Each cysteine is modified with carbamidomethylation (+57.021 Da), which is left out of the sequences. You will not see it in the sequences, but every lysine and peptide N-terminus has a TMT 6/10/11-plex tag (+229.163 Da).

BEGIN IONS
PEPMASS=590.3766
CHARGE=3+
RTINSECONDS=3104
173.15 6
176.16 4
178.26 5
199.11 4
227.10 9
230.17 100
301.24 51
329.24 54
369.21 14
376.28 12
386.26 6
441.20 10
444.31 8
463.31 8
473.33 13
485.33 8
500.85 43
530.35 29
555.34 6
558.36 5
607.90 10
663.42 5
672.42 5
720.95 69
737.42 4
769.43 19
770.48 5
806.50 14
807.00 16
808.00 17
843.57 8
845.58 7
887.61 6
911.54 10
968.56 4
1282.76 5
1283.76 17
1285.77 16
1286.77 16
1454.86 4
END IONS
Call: VPEVDIKGPK 0.99
Modified residues: only the fixed ones
Monoisotopic mass: 1768.1067 Da
Mass error: +0.7 ppm
Matched intensity: 71%
Backbone bonds with an ion: 9 of 9
Protein's organism: Cricetulus griseus
Measured neutral mass: 1768.108 Da
Order not fixed by the main ion series: none
Fragment matches:
* 376.28 = y1
* 473.33 = y2
* 530.35 = y3
* 887.61 = y4
* 444.31 = y4++
* 500.85 = y5++
* 558.36 = y6++
* 607.90 = y7++
* 672.42 = y8++
* 720.95 = y9++
* 329.24 = b1
* 555.34 = b3
* 769.43 = b5
* 301.24 = a1
* 199.11 = internal-PE-CO
* 227.10 = internal-PE
* 441.20 = internal-PEVD
* 911.54 = internal-PEVDIK
* 230.17 = cleaved tag

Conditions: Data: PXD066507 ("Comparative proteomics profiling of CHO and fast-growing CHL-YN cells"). Source species: Cricetulus griseus. Conditions of this sample: tmt channels: CHO-K1-IgG cells, CHL-YN-IgG cells, lung tissue (triplicates); fraction: 12. Proteins were cut into peptides with trypsin. Measured on Orbitrap Fusion Lumos (HCD).